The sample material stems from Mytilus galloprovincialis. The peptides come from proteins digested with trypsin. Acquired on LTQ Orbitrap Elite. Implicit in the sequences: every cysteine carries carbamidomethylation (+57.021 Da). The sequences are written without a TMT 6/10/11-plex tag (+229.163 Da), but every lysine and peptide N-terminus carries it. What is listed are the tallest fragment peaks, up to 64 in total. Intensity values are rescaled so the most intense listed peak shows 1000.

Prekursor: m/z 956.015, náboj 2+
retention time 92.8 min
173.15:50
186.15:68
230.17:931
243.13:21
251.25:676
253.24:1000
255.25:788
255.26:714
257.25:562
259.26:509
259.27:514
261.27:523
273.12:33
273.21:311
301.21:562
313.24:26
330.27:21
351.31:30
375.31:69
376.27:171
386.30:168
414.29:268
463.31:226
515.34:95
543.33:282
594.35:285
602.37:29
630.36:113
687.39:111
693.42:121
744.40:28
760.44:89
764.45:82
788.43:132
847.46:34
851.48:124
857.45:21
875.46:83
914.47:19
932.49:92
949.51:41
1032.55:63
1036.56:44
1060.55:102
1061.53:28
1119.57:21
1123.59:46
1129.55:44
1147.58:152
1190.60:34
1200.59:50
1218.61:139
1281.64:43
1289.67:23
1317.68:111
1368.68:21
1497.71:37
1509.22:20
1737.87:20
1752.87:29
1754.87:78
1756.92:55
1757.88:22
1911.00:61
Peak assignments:
mz,ion
376.27,y1
463.31,y2
594.35,y3
693.42,y4
764.45,y5
851.48,y6
1036.56,y8
1123.59,y9
301.21,b1
414.29,b2
543.33,b3
630.36,b4
687.39,b5
788.43,b6
875.46,b7
932.49,b8
1060.55,b9
1147.58,b10
1218.61,b11
1317.68,b12
857.45,b7-H2O
914.47,b8-H2O
273.21,a1
386.30,a2
515.34,a3
602.37,a4
760.44,a6
1032.55,a9
273.12,int. SGQ
230.17,tag ion
Interpretation: AIESGTSGQSAVMSK, probability 99%
Formula: C74[13C]8H141N19[15N]2O28S; Monoisotopic mass: 1910.0185 Da; Share of listed intensity explained: 44%; Bond coverage: 14 of 14; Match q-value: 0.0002; Protein match: NADH dehydrogenase [ubiquinone] 1 alpha subcomplex subunit 7 (MGAL_10B045738, A0A8B6BVV8); Protein positions: 54-68; Organism: Mytilus galloprovincialis; Observed mass: 1910.015 Da; Order not shown by the fragments: none